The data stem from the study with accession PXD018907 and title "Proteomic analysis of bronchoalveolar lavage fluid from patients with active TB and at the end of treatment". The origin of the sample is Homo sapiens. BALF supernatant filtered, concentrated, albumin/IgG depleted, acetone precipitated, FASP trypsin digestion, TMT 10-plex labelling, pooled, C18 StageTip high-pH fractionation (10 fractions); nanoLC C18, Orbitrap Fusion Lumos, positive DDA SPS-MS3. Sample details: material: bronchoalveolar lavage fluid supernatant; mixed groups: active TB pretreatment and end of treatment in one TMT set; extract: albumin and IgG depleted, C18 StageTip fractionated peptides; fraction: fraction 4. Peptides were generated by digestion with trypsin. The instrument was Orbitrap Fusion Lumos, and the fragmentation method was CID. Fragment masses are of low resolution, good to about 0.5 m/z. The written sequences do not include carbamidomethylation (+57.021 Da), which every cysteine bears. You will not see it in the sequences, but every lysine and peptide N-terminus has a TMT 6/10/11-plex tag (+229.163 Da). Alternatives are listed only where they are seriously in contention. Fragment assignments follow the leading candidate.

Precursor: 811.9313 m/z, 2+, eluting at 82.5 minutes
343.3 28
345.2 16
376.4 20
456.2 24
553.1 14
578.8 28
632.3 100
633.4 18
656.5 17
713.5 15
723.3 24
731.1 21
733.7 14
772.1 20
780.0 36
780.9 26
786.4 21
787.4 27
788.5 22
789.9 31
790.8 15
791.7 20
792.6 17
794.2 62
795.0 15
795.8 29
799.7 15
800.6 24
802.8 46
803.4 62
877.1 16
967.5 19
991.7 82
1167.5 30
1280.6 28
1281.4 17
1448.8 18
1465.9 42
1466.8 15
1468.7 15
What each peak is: y5 = 632.3; y8 = 967.5; y10 = 1167.5; y11 = 1280.6; b1 = 343.3; b4 = 656.5; b5 = 713.5; b7 = 991.7; b11 = 1448.8; precursor-18^2 = 803.4; y5 isotope = 633.4; y11 isotope = 1281.4
Possible identities:
- LISLGYDVENDR - firm, 99%
Molecular formula: C68[13C]4H116N17[15N]O24; Theoretical neutral mass: 1621.8514 Da; Precursor mass error: -2.1 ppm; Matched intensity: 39%; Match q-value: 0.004; Source protein: Alpha-actinin-4 (ACTN4, O43707); Residues: 794-805; Precursor neutral mass: 1621.848 Da; Order not shown by the fragments: S3-L4, Y6-D7, V8-D11